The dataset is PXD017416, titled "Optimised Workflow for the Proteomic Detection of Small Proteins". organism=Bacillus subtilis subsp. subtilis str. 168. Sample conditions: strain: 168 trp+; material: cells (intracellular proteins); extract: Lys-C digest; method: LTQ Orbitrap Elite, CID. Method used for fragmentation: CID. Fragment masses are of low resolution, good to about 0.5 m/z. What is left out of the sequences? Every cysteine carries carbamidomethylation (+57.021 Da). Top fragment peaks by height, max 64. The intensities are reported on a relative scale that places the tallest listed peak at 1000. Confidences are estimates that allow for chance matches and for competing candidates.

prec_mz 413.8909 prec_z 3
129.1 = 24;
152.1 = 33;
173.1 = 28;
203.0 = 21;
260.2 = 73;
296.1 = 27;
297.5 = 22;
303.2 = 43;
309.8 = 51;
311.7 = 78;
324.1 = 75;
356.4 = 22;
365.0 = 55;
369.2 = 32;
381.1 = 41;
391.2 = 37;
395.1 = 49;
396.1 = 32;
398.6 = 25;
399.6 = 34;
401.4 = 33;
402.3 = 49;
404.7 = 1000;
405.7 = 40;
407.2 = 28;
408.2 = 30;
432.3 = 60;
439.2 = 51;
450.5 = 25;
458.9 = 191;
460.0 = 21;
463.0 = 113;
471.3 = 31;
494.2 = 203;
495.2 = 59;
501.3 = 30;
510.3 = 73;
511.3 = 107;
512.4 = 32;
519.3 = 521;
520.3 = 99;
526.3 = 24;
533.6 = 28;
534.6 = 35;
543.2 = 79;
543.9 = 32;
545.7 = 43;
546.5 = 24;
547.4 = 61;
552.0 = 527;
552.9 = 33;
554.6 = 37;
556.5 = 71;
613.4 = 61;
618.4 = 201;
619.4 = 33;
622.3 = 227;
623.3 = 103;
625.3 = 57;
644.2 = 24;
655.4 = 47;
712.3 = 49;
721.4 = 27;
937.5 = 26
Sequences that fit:
* HWGLQVSERK: very high
Mods: none | Formula: C55H86N18O15 | Theoretical neutral mass: 1238.6520 Da | Error: -0.9 ppm | Matched intensity: 66% | Bonds covered: 8 of 9 | From protein: Branched-chain-amino-acid aminotransferase 2 (ilvK, P39576) | Protein positions: 271-280 | Taxon: Bacillus subtilis | Measured neutral mass: 1238.651 Da
Peaks accounted for: 432.3 [y3], 519.3 [y4], 618.4 [y5], 309.8 [y5²⁺], 458.9 [y8²⁺], 552.0 [y9²⁺], 324.1 [b2], 381.1 [b3], 494.2 [b4], 622.3 [b5], 311.7 [b5²⁺], 721.4 [b6], 404.7 [b7²⁺], 937.5 [b8], 129.1 [y1-H2O], 296.1 [a2], 495.2 [b4 isotope], 520.3 [y4 isotope], 619.4 [y5 isotope], 623.3 [b5 isotope]